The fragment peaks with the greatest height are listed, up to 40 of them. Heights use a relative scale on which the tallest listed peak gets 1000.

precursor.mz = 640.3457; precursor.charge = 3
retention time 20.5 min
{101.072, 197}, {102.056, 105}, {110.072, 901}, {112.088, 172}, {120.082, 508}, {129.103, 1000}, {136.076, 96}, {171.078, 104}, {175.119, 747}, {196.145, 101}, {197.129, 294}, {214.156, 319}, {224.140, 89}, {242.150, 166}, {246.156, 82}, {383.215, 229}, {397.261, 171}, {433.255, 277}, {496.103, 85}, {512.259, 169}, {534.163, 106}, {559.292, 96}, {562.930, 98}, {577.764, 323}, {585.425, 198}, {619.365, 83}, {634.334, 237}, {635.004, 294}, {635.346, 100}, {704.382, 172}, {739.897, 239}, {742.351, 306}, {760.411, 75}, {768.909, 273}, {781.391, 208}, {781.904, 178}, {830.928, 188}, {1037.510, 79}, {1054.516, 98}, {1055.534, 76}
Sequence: QLVPRRDQALTEEHAR
ID confidence: very likely, 90%
Mods: none
Theoretical neutral mass: 1918.0133 Da
Intensity explained: 54%
Protein match: Alpha-actinin-1 (ACTN1, P12814)
Residues: 609-624
Fragment assignments: 175.119 (y1 +R), 246.156 (y2 +A), 383.215 (y3 +H), 512.259 (y4 +E), 742.351 (y6 +TE), 242.150 (b2 +QL), 433.255 (b7^2+), 704.382 (b12^2+), 768.909 (b13^2+ +E), 1037.510 (y9-17), 781.391 (y13-17^2+), 830.928 (y14-17^2+), 224.140 (b2-18), 101.072 (a1), 214.156 (a2), 197.129 (int. VP), 102.056 (immonium E), 110.072 (immonium H), 112.088 (immonium R-17)

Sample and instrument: Source organism: Homo sapiens. The sample was digested using trypsin. Fragmentation type: HCD.